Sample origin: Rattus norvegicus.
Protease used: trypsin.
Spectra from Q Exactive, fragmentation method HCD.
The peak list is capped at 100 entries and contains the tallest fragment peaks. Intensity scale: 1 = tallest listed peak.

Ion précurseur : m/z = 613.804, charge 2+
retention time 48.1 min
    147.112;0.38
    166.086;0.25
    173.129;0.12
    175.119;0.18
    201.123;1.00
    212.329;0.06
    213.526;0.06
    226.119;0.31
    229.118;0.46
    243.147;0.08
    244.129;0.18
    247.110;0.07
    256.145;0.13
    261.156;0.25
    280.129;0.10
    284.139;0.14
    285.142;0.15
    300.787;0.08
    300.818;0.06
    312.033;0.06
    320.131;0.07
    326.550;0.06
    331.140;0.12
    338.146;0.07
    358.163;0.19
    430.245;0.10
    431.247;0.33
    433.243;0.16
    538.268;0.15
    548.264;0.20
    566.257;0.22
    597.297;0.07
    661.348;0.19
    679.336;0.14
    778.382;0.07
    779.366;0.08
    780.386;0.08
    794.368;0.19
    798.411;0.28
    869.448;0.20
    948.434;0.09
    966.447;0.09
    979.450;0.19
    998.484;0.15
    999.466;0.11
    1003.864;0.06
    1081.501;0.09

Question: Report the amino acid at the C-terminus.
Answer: Lysine [K].

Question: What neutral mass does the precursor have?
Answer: Computed: 1225.593 Da. Method: (m/z − 1.00728) × 2.

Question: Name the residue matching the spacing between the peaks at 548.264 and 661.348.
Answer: Taking the difference yields 113.084, in agreement with leucine or isoleucine (L/I), residue mass 113.084.

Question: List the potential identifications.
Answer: DLEAHIDTANK
Certainty: 99%
Other possibilities: none

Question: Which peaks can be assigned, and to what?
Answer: {"y1": 147.112, "a2": 201.123, "b2": 229.118, "y2-H2O": 243.147, "y2-NH3": 244.129, "y2": 261.156, "internal EAH": 338.146, "b3": 358.163, "y4": 433.243, "y5": 548.264, "b5": 566.257, "y6": 661.348, "b6": 679.336, "y7-H2O": 780.386, "b7": 794.368, "y7": 798.411, "y8": 869.448, "b9-H2O": 948.434, "b9": 966.447, "y9": 998.484}

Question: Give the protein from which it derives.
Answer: Myosin-9 (Myh9, Q62812), residues 1622 to 1632.